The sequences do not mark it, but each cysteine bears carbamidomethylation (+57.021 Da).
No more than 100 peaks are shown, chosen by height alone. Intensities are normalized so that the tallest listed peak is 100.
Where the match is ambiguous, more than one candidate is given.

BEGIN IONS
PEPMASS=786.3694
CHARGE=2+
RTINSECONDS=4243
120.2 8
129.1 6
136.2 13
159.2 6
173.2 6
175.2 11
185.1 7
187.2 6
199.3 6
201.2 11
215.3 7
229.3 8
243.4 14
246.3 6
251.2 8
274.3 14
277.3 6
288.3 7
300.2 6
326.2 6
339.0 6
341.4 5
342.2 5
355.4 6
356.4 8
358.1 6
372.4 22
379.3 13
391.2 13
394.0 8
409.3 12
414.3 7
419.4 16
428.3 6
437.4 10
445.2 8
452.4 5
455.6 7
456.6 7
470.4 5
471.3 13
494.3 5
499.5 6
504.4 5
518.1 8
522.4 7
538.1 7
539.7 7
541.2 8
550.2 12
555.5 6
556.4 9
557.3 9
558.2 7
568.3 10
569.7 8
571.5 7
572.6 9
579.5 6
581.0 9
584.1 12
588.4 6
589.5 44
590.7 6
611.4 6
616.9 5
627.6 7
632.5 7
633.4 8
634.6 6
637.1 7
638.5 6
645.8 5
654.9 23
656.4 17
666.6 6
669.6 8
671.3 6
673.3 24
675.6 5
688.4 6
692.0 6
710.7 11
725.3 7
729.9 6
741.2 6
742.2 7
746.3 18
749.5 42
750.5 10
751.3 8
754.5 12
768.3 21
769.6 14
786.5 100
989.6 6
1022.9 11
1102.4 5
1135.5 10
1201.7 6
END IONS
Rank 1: ADSYICLCPLGFR (99%)
Mods: only the fixed ones
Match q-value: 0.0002
Taxon: Mus musculus
Measured neutral mass: 1570.724 Da
Peak labels: Imm-F 120.2, Imm-Y 136.2, a2 159.2, y1 175.2, b2 187.2, a3 246.3, b3 274.3, y3 379.3, a4 409.3, b4 437.4, a5 522.4, b5 550.2, y5-H2O 571.5, y5 589.5, y5+i 590.7, y6 749.5, y6+i 750.5

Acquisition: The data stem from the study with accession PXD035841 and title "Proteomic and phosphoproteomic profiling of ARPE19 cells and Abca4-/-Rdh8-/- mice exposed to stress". Organisms in this study: Homo sapiens and Mus musculus. Sample conditions: genotype: Abca4-/-Rdh8-/- double knockout; material: retina. The digest was prepared with trypsin. These are HCD spectra acquired on Orbitrap Fusion Lumos. Low-resolution MS/MS; allow 0.5 m/z on fragment masses.